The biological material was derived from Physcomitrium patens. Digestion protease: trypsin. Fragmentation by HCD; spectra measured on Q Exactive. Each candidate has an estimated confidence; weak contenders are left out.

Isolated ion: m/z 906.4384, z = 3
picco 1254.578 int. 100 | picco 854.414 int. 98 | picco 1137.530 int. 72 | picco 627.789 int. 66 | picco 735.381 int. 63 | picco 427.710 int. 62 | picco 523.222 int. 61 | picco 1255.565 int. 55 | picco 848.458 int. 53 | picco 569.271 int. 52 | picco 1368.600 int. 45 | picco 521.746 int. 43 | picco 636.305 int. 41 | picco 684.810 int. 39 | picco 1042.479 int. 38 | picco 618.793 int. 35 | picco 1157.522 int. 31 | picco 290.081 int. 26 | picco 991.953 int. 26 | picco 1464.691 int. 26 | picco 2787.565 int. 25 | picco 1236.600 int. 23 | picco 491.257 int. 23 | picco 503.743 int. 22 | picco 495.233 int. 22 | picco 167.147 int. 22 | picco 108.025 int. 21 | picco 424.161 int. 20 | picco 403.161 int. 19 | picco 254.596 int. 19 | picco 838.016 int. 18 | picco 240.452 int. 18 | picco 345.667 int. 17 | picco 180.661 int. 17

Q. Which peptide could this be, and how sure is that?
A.
* GDNHVLVLC(cam)EVLNPDSTPHETNTR | 99%

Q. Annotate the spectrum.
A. y11 (1254.58); y7 (854.41); b10 (1137.53); y11^2 (627.79); b7 (735.38); y7^2 (427.71); b5 (523.22); b8 (848.46); b10^2 (569.27); y12 (1368.60); y9^2 (521.75); b6 (636.31); y12^2 (684.81); y9 (1042.48); y11-H2O^2 (618.79); y10 (1157.52); internal C(cam)E (290.08); y17^2 (991.95); y13-NH3 (1464.69); b11 (1236.60); y4 (491.26); a5 (495.23); b4 (424.16)

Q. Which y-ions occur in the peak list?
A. y4, y7, y9, y10, y11, y12 and y17.

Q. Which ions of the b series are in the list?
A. b4, b5, b6, b7, b8, b10 and b11.

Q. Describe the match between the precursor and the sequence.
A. Calc. m/z 906.4364, error +2.2 ppm.

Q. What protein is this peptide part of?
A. glutamine synthetase (LOC112272978, A0A2K1IW72), residues 158 to 181 (not unique: other genes encoding it, 1).